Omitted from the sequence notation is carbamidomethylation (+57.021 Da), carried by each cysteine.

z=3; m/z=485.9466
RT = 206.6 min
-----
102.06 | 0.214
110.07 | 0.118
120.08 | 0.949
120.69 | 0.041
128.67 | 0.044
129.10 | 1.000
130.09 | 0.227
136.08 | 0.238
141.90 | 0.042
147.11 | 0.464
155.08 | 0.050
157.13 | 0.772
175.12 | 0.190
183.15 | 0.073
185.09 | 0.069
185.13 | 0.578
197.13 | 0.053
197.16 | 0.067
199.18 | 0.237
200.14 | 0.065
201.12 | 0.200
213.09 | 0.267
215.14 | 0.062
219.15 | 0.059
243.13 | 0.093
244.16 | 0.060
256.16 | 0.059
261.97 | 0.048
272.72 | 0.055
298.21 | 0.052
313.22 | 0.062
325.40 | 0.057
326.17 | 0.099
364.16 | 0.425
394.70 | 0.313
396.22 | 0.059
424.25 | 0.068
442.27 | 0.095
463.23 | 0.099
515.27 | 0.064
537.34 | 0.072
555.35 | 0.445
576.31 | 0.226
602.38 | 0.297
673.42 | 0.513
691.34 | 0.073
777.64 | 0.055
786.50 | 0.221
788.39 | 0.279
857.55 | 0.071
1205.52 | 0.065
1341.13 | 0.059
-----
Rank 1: KAIEILPDLVCGK
Assignment confidence: 0.99
Modifications: only the fixed ones | Chemical formula: C65H114N16O19S | Explained intensity: 42% | Protein match: T-complex protein 1 subunit theta (TRIADDRAFT_25783, B3RYD2) | Position in protein: 137-149 | Observed mass: 1454.818 Da | Stretches of unproven order: K1-A2, C11-G12
Labelled peaks:
mz,ion
147.11,y1
364.16,y3
463.23,y4
576.31,y5
691.34,y6
788.39,y7
394.70,y7 2+
200.14,b2
313.22,b3
442.27,b4
555.35,b5
129.10,y1-H2O
130.09,y1-NH3
424.25,b4-H2O
537.34,b5-H2O
326.17,int(LPD)
102.06,immonium E

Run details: Sample: Trichoplax sp. H2. Sample details: material: whole animals. Peptides were generated by digestion with trypsin. Spectra were recorded on Q Exactive using HCD fragmentation.